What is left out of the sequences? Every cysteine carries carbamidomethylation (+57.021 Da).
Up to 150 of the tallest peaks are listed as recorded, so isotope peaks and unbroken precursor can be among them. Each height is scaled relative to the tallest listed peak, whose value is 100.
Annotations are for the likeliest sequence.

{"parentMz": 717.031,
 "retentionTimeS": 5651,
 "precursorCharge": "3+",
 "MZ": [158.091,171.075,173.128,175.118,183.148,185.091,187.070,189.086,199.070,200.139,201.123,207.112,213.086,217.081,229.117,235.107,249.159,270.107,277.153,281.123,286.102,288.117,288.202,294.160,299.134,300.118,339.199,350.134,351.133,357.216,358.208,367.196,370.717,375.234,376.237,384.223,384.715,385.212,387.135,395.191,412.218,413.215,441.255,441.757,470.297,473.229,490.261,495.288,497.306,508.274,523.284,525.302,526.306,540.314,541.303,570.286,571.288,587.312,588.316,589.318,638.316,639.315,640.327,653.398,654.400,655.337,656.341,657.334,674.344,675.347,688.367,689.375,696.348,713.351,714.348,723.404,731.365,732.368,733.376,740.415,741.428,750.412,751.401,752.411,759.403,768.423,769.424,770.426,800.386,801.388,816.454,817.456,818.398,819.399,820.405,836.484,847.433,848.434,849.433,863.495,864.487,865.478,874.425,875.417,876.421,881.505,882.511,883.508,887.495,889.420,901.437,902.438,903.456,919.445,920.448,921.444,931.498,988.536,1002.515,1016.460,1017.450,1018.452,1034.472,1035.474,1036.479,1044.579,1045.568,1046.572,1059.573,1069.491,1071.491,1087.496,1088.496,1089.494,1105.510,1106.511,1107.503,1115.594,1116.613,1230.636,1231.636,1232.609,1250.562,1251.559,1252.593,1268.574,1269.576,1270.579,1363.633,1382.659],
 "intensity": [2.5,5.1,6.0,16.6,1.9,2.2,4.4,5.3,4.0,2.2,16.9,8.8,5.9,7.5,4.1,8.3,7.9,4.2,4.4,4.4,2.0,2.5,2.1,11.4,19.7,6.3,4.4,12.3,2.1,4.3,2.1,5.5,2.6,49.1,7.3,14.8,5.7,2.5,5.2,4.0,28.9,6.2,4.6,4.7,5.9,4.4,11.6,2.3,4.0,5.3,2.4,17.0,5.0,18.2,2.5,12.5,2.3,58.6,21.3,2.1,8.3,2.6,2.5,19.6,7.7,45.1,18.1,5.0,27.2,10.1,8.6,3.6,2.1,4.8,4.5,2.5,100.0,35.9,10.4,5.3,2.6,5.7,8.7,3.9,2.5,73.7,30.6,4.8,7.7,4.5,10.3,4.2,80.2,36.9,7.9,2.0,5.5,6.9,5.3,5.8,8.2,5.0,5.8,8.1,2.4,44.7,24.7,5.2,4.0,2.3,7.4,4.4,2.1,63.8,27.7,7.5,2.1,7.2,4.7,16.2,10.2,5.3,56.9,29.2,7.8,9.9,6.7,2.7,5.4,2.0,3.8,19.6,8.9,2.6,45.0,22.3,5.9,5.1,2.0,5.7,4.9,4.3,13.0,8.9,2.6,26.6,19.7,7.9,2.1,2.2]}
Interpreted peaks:
175.118,y(1) +R
288.202,y(2) +L
375.234,y(3) +S
490.261,y(4) +D
587.312,y(5) +P
294.160,y(5) 2+
674.344,y(6) +S
731.365,y(7) +G
818.398,y(8) +S
919.445,y(9) +T
1034.472,y(10) +D
1105.510,y(11) +A
1268.574,y(12) +Y
229.117,b(2) +DL
357.216,b(3) +K
655.337,b(6) +PSN
768.423,b(7) +I
384.715,b(7) 2+
881.505,b(8) +L
441.255,b(8) 2+
1230.636,b(11) +YAD
158.091,y(1)-NH3
358.208,y(3)-NH3
473.229,y(4)-NH3
570.286,y(5)-NH3
713.351,y(7)-H2O
800.386,y(8)-H2O
901.437,y(9)-H2O
1016.460,y(10)-H2O
1017.450,y(10)-NH3
1087.496,y(11)-H2O
1250.562,y(12)-H2O
1363.633,y(13)-H2O
339.199,b(3)-H2O
523.284,b(5)-H2O
638.316,b(6)-NH3
750.412,b(7)-H2O
751.401,b(7)-NH3
863.495,b(8)-H2O
864.487,b(8)-NH3
657.334,b(12)-H2O 2+
201.123,a(2)
171.075,internal TS-H2O
185.091,internal PS
187.070,internal AD
189.086,internal TS
199.070,internal DT-H2O
207.112,internal YA-CO
213.086,internal PD
217.081,internal DT
235.107,internal YA
249.159,internal LY-CO
270.107,internal ADT-H2O
277.153,internal LY
281.123,internal PSN-H2O
288.117,internal ADT
299.134,internal PSN
300.118,internal SPD
350.134,internal YAD
412.218,internal PSNI
525.302,internal PSNIL
688.367,internal PSNILY
376.237,y(3) M+1
441.757,b(8) 2+ M+1
526.306,internal PSNIL M+1
571.288,y(5)-NH3 M+1
588.316,y(5) M+1
589.318,y(5) M+2
639.315,b(6)-NH3 M+1
656.341,b(6) M+1
675.347,y(6) M+1
689.375,internal PSNILY M+1
714.348,y(7)-H2O M+1
732.368,y(7) M+1
733.376,y(7) M+2
752.411,b(7)-NH3 M+1
769.424,b(7) M+1
770.426,b(7) M+2
801.388,y(8)-H2O M+1
819.399,y(8) M+1
820.405,y(8) M+2
882.511,b(8) M+1
883.508,b(8) M+2
902.438,y(9)-H2O M+1
920.448,y(9) M+1
921.444,y(9) M+2
1018.452,y(10)-NH3 M+1
1035.474,y(10) M+1
1036.479,y(10) M+2
1088.496,y(11)-H2O M+1
1089.494,y(11)-H2O M+2
1106.511,y(11) M+1
1231.636,b(11) M+1
1251.559,y(12)-H2O M+1
1269.576,y(12) M+1
1270.579,y(12) M+2
Likeliest peptide: DLKPSNILYADTSGSPDSLR
Probability: 0.99
PTMs: none | Formula: C92H149N25O34 | Bond coverage: 16 of 19 | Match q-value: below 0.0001 | Species: Mytilus edulis | Measured neutral mass: 2148.071 Da | Residues whose order the peaks leave open: D1-L2, P4-N6

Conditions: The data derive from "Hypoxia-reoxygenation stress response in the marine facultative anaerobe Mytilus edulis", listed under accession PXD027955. organism=Mytilus edulis. Experimental condition: material: digestive gland mitochondria; extract: phosphoprotein enrichment; treatment: normoxic control. The protease used was trypsin. Instrument | Q Exactive.